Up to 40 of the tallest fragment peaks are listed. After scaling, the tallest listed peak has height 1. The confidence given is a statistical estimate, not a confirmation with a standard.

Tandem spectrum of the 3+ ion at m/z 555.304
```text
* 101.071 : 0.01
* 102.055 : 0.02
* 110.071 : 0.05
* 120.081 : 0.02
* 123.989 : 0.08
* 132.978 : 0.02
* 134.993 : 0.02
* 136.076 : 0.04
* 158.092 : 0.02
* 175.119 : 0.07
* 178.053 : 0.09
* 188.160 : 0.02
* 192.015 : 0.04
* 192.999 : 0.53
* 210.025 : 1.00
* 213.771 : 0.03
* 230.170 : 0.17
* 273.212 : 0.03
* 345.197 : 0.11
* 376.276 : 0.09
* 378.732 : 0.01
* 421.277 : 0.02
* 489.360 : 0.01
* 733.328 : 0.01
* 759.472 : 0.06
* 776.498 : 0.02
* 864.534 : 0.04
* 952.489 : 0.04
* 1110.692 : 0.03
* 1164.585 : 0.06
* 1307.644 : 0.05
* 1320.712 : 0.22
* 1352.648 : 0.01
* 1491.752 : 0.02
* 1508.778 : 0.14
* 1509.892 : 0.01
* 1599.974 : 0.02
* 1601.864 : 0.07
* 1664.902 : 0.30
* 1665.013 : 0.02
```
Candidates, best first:
#1 (tmt)-DPC(cam)TANPFRK(tmt), fairly confident
Elemental formula: C67[13C]8H120N18[15N]2O20S; Explained intensity: 13%; Cleavages seen: 3 of 9; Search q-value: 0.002; Observed mass: 1662.890 Da; Order not shown by the fragments: P2-N6, P7-R9
Fragment matches:
```text
* 101.071 : 0.01 = ?
* 102.055 : 0.02 = ?
* 110.071 : 0.05 = ?
* 120.081 : 0.02 = imm F
* 123.989 : 0.08 = ?
* 132.978 : 0.02 = ?
* 134.993 : 0.02 = ?
* 136.076 : 0.04 = ?
* 158.092 : 0.02 = ?
* 175.119 : 0.07 = ?
* 178.053 : 0.09 = ?
* 188.160 : 0.02 = ?
* 192.015 : 0.04 = ?
* 192.999 : 0.53 = ?
* 210.025 : 1.00 = ?
* 213.771 : 0.03 = ?
* 230.170 : 0.17 = cleaved tag
* 273.212 : 0.03 = ?
* 345.197 : 0.11 = b1
* 376.276 : 0.09 = y1
* 378.732 : 0.01 = ?
* 421.277 : 0.02 = ?
* 489.360 : 0.01 = ?
* 733.328 : 0.01 = ?
* 759.472 : 0.06 = y4-NH3
* 776.498 : 0.02 = y4
* 864.534 : 0.04 = ?
* 952.489 : 0.04 = ?
* 1110.692 : 0.03 = ?
* 1164.585 : 0.06 = ?
* 1307.644 : 0.05 = ?
* 1320.712 : 0.22 = ?
* 1352.648 : 0.01 = ?
* 1491.752 : 0.02 = ?
* 1508.778 : 0.14 = ?
* 1509.892 : 0.01 = ?
* 1599.974 : 0.02 = ?
* 1601.864 : 0.07 = ?
* 1664.902 : 0.30 = ?
* 1665.013 : 0.02 = ?
```

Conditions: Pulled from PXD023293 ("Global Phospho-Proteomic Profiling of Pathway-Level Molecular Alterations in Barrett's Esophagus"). Sample from Homo sapiens. Conditions of this sample: material: esophageal biopsy; multiplexed: Barrett's esophagus, paired adjacent normal and non-Barrett's control biopsies. Proteolysis was carried out with trypsin. Tandem mass spectra were obtained on Q Exactive HF-X. Peaks come from MaxQuant's processed lists, in which most multiply charged fragments are given as 1+.